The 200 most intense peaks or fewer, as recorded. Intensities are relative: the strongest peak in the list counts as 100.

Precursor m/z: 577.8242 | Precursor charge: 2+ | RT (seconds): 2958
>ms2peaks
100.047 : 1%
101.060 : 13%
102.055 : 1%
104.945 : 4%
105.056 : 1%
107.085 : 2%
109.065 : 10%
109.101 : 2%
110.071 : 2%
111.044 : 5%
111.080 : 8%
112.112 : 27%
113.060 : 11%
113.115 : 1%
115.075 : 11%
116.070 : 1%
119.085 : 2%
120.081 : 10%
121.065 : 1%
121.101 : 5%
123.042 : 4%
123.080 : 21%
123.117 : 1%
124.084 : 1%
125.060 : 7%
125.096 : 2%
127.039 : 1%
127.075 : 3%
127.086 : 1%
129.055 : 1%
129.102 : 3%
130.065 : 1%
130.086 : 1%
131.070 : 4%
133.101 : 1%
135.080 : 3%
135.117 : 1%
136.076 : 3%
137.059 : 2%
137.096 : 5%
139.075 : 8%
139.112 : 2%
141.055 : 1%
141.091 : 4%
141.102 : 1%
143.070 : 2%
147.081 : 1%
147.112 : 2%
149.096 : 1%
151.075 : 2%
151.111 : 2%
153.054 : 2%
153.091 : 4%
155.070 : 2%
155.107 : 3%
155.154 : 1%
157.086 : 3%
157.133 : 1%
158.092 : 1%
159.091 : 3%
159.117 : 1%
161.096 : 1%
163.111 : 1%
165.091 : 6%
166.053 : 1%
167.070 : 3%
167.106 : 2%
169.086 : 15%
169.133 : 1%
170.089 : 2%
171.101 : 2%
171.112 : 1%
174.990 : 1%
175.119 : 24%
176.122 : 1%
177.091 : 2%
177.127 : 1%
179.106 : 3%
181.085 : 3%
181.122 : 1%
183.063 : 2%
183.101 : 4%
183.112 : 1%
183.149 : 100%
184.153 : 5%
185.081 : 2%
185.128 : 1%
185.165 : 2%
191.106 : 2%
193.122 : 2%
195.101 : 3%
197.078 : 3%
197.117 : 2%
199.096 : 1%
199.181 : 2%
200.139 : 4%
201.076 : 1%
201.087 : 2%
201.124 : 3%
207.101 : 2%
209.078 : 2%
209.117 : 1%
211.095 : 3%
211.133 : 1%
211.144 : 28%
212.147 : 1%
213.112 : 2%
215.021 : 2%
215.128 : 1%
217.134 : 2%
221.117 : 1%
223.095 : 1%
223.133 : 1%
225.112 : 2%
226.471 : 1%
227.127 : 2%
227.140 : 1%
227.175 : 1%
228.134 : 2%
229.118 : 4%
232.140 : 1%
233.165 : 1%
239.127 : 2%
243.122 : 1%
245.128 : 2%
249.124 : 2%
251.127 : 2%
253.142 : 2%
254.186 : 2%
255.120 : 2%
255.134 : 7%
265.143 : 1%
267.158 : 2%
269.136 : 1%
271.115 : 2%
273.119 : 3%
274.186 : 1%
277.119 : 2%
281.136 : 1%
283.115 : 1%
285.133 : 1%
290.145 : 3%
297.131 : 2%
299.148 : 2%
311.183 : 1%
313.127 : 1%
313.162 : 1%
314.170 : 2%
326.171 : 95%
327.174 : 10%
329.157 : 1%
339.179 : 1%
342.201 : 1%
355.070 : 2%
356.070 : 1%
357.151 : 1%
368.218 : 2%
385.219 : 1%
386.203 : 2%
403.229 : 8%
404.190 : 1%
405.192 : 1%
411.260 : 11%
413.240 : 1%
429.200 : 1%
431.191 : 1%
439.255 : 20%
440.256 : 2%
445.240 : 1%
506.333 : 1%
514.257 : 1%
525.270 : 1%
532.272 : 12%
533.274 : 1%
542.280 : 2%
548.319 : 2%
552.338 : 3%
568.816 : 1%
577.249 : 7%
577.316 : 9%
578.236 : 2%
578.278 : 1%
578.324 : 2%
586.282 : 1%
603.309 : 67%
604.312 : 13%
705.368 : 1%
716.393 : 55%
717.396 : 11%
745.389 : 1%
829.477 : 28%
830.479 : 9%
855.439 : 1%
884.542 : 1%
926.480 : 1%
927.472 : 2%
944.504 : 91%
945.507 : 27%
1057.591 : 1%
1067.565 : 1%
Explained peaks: y1 = 175.119 | y2 = 290.145 | y3 = 403.229 | y4 = 532.272 | y5 = 603.309 | y6 = 716.393 | y7 = 829.477 | y8 = 944.504 | y9 = 1057.591 | b2 = 211.144 | b3 = 326.171 | b4 = 439.255 | b5 = 552.338 | y1-NH3 = 158.092 | y2-NH3 = 273.119 | y3-H2O = 385.219 | y3-NH3 = 386.203 | y4-H2O = 514.257 | y5-NH3 = 586.282 | y8-NH3 = 927.472 | a2 = 183.149 | a4 = 411.260 | precursor-H2O^2 = 568.816 | internal IA-CO = 157.133 | internal IA = 185.128 | internal LI-CO = 199.181 | internal AE = 201.087 | internal LD-CO = 201.124 | internal LI = 227.175 | internal LD = 229.118 | internal IAE = 314.170 | internal LDL = 342.201 | internal DLIA = 413.240 | internal AEID = 429.200 | Imm-E = 102.055 | y1 13C = 176.122 | a2 13C = 184.153 | b2 13C = 212.147 | b3 13C = 327.174 | b4 13C = 440.256 | y4 13C = 533.274 | y5 13C = 604.312 | y6 13C = 717.396 | y7 13C = 830.479 | y8 13C = 945.507
Sequence: (+26)-ALDLIAEIDR
Conf.: fairly high
Modifications: an acetaldehyde adduct on the N-terminus | Calculated mass: 1153.6343 Da | Error: -0.4 ppm | Intensity explained: 61% | Backbone bonds with an ion: 9 of 9 | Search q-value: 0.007 | Protein: Superoxide dismutase, Ni (sodN, A0A2A2UJ05) | Location: 114-123 | Precursor neutral mass: 1153.634 Da | Stretches of unproven order: none

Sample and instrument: Enzyme used for proteolysis: trypsin. Note that the data were acquired on Orbitrap Exploris 480 with HCD fragmentation.